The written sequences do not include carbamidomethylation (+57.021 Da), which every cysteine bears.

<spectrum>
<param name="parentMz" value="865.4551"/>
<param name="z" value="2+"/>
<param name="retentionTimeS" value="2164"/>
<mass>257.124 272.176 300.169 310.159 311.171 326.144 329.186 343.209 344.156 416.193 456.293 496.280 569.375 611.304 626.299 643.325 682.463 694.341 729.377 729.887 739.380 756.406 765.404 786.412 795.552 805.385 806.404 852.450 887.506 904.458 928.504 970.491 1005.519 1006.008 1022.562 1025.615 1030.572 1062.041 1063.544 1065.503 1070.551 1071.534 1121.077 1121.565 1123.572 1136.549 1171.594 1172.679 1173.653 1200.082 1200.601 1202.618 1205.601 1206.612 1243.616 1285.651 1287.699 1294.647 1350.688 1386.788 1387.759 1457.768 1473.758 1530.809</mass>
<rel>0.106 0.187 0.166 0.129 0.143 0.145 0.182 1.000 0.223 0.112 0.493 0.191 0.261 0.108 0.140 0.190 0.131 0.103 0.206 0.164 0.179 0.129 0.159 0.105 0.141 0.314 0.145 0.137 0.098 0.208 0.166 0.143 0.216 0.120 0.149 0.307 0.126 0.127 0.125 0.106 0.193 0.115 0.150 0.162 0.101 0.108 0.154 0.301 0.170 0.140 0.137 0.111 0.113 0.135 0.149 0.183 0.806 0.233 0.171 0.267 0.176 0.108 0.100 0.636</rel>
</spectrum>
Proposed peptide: AQGSVDFDDLLLLPAR [99%]
Chemical formula: C77H124N20O25; Calculated mass: 1728.9046 Da; Error: -5.2 ppm; Intensity explained: 39%; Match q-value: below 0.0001; Stretches of unproven order: A1-Q2, P14-R16
Fragment matches: 343.21 [y3], 1287.70 [y11], 1530.81 [y14], 456.29 [y4], 1025.62 [y9], 1172.68 [y10], 1386.79 [y12], 569.38 [y5], 344.16 [b4], 326.14 [b4-18], 795.55 [y7], 682.46 [y6], 257.12 [b3]

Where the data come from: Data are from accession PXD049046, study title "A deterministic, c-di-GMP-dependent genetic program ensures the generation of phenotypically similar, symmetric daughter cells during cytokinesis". Organism(s): Myxococcus xanthus. Sample conditions: material: cells; treatment: biotin 100 µM and cephalexin 35 µg/ml; time: 4 h; medium: 1% CTT liquid medium; extract: streptavidin enrichment of biotinylated proteins, on-bead tryptic digest. The digesting enzyme was trypsin. Instrument: Orbitrap Exploris 480 (fragmentation by HCD).